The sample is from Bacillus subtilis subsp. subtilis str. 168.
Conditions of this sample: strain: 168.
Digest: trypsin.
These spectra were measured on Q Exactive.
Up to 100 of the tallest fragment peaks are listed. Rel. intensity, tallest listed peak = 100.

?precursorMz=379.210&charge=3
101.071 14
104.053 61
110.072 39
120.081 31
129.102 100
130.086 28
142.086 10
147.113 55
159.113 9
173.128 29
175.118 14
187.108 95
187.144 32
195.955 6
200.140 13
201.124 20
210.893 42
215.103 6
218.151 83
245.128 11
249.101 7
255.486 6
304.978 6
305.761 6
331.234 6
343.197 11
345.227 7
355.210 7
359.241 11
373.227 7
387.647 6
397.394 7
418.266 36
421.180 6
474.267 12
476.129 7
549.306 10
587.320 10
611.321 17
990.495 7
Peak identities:
- imm M, 104.053
- imm F, 120.081
- y1-H2O, 129.102
- y1-NH3, 130.086
- y1, 147.113
- a2, 187.108
- y2-H2O, 200.140
- y2-NH3, 201.124
- b2, 215.103
- y2, 218.151
- int. PF, 245.128
- y3, 331.234
- b3, 343.197
- int. KPF, 373.227
- y4, 418.266
- y5, 549.306
- b5, 587.320
Matches:
#1 DVKPFMSIAK (99%)
Mods: none
Chemical formula: C52H86N12O14S
Calculated monoisotopic mass: 1134.6107 Da
Protein match: Benzaldehyde dehydrogenase YfmT (yfmT, O06478)
Order not shown by the fragments: D1-V2, P4-F5